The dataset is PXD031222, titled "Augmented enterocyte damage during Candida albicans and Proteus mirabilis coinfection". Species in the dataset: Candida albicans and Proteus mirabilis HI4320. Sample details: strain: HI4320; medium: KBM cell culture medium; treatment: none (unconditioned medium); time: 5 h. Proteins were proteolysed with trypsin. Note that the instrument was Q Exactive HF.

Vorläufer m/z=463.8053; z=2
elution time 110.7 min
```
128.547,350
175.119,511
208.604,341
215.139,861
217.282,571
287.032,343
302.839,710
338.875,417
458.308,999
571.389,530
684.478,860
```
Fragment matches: 175.12: y1 +R; 458.31: y4 +GLI; 571.39: y5 +I; 684.48: y6 +L; 215.14: a2
Call: EILIGLIR - almost certain, 99%
Chemical formula: C43H79N11O11; Monoisotopic mass: 925.5961 Da; Precursor error: -0.0 ppm; Share of listed intensity explained: 58%; Cleavages seen: 4 of 7; Taxon: Proteus mirabilis; Precursor neutral mass: 925.596 Da; Order taken from the database: E1-I2, G5-I7